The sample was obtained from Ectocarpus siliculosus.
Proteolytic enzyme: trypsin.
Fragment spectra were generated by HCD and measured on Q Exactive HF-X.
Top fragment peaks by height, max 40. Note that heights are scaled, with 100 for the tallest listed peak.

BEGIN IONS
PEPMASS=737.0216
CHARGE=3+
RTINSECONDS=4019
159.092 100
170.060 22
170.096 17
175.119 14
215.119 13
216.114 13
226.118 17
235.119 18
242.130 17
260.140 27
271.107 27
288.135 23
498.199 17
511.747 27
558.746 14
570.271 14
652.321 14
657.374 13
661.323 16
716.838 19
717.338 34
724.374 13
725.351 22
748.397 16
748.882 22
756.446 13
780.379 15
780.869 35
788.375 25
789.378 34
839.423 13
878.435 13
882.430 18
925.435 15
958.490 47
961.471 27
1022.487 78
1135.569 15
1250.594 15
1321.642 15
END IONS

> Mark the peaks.
immonium W at 159.092, y1 at 175.119, int(PH) at 235.119, a2 at 260.140, b2 at 288.135, y8++ at 511.747, y4 at 570.271, y11-H2O++ at 652.321, y11++ at 661.323, y12-NH3++ at 716.838, y5 at 717.338, y6-CH4SO at 724.374, y12++ at 725.351, y13-H2O++ at 780.379, y13-NH3++ at 780.869, y6 at 788.375, y13++ at 789.378, y15++ at 882.430, y7 at 925.435, y8-CH4SO at 958.490, y17++ at 961.471, y8 at 1022.487, y9 at 1135.569, y10 at 1250.594, y11 at 1321.642

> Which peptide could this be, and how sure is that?
WTGTSVQQADLPHAFFM(+15.99)TR [0.99]

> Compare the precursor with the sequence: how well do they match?
The deviation from the calculated m/z of 737.0214 is +0.3 ppm.

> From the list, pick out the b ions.
b2.